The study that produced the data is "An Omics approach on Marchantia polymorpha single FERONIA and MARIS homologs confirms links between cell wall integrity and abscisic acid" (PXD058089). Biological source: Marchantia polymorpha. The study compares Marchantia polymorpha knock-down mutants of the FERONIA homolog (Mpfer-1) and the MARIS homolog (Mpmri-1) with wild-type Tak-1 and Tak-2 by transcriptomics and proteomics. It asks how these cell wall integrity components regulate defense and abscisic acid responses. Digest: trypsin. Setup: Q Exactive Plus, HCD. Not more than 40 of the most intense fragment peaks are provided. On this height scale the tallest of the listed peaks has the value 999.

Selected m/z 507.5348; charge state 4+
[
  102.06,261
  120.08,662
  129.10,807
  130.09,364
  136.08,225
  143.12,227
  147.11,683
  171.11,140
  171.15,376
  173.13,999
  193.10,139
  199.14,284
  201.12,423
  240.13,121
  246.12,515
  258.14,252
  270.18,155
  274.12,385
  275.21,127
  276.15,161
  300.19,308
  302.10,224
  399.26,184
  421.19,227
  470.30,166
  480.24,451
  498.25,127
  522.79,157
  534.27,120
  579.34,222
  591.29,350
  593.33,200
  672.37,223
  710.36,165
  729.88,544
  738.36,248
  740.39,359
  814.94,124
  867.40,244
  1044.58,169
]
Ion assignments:
- 147.11: y1 +K
- 275.21: y2 +K
- 1044.58: y8
- 522.79: y8^2
- 579.34: y9^2 +I
- 672.37: y11^2 +GE
- 729.88: y12^2 +N[+0.9840]
- 814.94: y14^2 +AV
- 201.12: b2 +SI
- 300.19: b3 +V
- 399.26: b4 +V
- 470.30: b5 +A
- 129.10: y1-H2O
- 130.09: y1-NH3
- 173.13: a2
- 143.12: internal VA-CO
- 171.11: internal VA
- 171.15: internal VV-CO
- 199.14: internal VV
- 270.18: internal VVA
- 302.10: internal N[+0.9840]GE
- 102.06: Imm-E
- 136.08: Imm-Y
Rank 1: SIVVAVN[+0.9840]GEIYNHEILKK
Estimated confidence: 0.99
Also possible: none found
Modifications: deamidation on N7
Molecular formula: C92H151N23O28
Theoretical neutral mass: 2026.1099 Da